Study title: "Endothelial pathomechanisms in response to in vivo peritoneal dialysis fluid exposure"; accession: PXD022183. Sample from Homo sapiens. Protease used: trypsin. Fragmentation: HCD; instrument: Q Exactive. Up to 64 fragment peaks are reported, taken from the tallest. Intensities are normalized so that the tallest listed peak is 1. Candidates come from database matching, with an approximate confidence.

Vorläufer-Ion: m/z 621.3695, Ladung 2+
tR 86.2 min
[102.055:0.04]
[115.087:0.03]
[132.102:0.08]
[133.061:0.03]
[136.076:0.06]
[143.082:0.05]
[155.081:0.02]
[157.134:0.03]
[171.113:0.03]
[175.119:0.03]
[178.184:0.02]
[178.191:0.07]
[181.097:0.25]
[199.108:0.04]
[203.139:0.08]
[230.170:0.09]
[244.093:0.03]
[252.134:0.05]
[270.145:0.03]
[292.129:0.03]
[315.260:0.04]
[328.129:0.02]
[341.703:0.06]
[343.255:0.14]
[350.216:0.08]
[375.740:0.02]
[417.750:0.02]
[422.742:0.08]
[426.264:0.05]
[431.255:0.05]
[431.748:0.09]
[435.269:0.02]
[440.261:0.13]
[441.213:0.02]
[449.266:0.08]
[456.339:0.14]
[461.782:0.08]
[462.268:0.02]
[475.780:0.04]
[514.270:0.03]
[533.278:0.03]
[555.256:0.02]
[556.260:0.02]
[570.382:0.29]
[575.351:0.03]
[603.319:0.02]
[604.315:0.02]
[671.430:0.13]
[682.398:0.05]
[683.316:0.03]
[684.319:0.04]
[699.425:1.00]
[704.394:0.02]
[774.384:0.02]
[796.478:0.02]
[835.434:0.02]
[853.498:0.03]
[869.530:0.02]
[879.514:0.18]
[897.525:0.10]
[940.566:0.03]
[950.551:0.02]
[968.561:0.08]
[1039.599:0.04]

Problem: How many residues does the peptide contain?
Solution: 10 residues.

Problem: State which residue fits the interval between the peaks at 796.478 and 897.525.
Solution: The observed gap, 101.047, agrees with the residue mass of threonine (T), 101.048.

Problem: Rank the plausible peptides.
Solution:
- (tmt)-IINEPTAAAI - confident

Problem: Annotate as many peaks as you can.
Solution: 102.055 is Imm-E, 115.087 is internal-AA-CO, 132.102 is y1+, 143.082 is internal-AA, 171.113 is internal-PT-CO, 181.097 is internal-PT-H2O, 199.108 is internal-PT, 203.139 is y2+, 230.170 is tag ion, 244.093 is internal-NE, 252.134 is internal-PTA-H2O, 270.145 is internal-PTA, 315.260 is a1+, 343.255 is b1+, 456.339 is b2+, 570.382 is b3+, 671.430 is a4+, 682.398 is b4-NH3+, 699.425 is b4+, 796.478 is b5+, 869.530 is a6+, 879.514 is b6-H2O+, 897.525 is b6+, 940.566 is a7+, 950.551 is b7-H2O+, 968.561 is b7+, 1039.599 is b8+

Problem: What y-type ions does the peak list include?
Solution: y1 and y2.

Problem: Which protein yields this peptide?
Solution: Heat shock-related 70 kDa protein 2 (HSPA2, P54652), residues 173 to 182 (other genes whose proteins hold it: 5).

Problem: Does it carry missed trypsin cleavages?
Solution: Missed cleavages: none.